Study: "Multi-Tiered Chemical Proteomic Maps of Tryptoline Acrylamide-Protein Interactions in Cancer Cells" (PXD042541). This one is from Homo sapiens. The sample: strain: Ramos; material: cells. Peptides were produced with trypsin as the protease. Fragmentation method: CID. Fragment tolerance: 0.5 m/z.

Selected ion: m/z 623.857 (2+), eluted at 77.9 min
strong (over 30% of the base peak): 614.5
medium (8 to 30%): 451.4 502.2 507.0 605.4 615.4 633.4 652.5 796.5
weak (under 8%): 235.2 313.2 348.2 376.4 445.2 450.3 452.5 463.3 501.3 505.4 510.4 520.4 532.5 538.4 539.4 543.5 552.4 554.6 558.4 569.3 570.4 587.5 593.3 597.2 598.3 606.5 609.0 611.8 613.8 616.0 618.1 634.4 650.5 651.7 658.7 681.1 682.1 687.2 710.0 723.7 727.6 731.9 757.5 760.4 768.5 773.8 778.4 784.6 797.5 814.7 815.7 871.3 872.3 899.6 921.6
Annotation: 451.4 is y1 +K[TMTpro], 614.5 is y2 +Y, 727.6 is y3 +I, 784.6 is y4 +G, 899.6 is y5 +D, 450.3 is y5(2+), 507.0 is y6(2+) +L, 348.2 is b3 +SFL, 463.3 is b4 +D, 520.4 is b5 +G, 633.4 is b6 +I, 796.5 is b7 +Y, 502.2 is b5-H2O, 778.4 is b7-H2O, 605.4 is a6, 452.5 is y1 13C, 634.4 is b6 13C, 797.5 is b7 13C
Rank 1: SFLDGIYK[TMTpro]
Est. probability: 0.99
Chemical formula: C53[13C]7H92N10[15N]2O16 | Monoisotopic mass: 1245.6930 Da | Explained intensity: 65% | Protein match: Myotubularin-related protein 12 (MTMR12, Q9C0I1) | Location: 295-302 | Organism: Homo sapiens